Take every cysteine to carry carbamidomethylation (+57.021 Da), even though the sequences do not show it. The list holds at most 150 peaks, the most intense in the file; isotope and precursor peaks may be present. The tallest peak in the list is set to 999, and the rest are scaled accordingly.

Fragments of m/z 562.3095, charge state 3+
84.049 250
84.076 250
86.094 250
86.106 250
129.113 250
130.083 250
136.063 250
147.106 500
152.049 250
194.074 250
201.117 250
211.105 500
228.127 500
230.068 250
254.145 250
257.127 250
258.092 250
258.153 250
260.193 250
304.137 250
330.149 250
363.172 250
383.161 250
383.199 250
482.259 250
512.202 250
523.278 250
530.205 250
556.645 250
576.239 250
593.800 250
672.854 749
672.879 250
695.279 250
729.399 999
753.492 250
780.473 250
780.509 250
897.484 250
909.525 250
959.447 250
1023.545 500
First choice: VQLSAYNEGNHIVIK, 90%
Modified residues: none; Formula: C75H121N21O23; Share of listed intensity explained: 31%; Bond coverage: 6 of 14; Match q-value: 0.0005; From protein: Sensor histidine kinase CheAY (cheAY, O25153); Location: 408-422; Observed mass: 1683.907 Da; Order taken from the database: V1-Q2, S4-Y6, G9-V13, I14-K15
Interpreted peaks: L/I immonium = 86.094 | b_2-NH3 = 211.105 | y_2 = 260.193 | b_5-NH3 = 482.259 | y_12^2 = 672.854 | y_13^2 = 729.399 | y_7 = 780.473 | y_8 = 909.525 | y_9 = 1023.545

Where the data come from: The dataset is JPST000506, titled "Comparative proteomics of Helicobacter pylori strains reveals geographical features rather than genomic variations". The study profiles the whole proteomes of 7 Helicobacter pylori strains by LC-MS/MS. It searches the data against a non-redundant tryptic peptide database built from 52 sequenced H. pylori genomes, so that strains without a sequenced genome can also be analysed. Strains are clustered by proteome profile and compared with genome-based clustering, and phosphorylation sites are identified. Protease used: trypsin.